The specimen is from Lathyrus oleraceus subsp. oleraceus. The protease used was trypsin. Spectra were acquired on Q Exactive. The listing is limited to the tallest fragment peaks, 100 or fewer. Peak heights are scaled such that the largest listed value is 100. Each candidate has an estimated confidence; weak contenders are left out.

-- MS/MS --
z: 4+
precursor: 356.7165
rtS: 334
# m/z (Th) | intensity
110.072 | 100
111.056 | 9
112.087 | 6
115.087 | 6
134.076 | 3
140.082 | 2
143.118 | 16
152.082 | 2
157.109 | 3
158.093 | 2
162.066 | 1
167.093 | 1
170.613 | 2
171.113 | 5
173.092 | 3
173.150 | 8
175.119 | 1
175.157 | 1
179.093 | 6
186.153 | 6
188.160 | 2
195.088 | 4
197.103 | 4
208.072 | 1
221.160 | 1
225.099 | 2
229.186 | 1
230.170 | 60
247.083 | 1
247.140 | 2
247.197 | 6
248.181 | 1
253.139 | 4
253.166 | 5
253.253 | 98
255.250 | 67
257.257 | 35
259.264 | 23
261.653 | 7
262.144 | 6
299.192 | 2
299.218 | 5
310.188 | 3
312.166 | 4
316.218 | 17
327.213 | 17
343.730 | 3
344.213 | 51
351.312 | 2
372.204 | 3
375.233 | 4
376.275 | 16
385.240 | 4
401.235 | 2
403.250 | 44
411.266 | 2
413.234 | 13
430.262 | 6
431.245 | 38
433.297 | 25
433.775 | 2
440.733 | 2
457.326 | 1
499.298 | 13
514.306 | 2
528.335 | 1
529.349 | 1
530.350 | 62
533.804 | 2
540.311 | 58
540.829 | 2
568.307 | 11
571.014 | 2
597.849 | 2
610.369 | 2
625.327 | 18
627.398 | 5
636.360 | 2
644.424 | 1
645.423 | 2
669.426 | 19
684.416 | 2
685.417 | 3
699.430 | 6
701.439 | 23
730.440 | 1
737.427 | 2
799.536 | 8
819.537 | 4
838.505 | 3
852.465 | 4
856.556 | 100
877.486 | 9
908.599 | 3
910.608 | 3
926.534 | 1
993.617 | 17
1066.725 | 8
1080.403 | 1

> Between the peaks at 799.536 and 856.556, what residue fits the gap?
Gap 57.020: glycine (G), residue mass 57.021.

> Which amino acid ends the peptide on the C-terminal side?
That is lysine (K).

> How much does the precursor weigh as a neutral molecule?
It is 1422.837 Da, since (m/z − 1.00728) × 4 gives that value.

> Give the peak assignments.
376.275 is y1, 433.297 is y2, 530.350 is y3, 343.730 is y4++, 799.536 is y5, 856.556 is y6, 993.617 is y7, 540.829 is y8++, 344.213 is b1, 431.245 is b2, 568.307 is b3, 625.327 is b4, 669.426 is y4-NH3, 413.234 is b2-H2O, 877.486 is b6-NH3, 316.218 is a1, 403.250 is a2, 540.311 is a3, 143.118 is internal GI-CO, 167.093 is internal HG-CO, 171.113 is internal GI, 195.088 is internal HG, 197.103 is internal SH-CO, 225.099 is internal SH, 327.213 is internal GIR, 110.072 is immonium H, 112.087 is immonium R-NH3, 230.170 is tag ion

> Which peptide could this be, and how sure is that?
[TMT6plex]-NSHGIRPGK[TMT6plex]
Confidence: 90%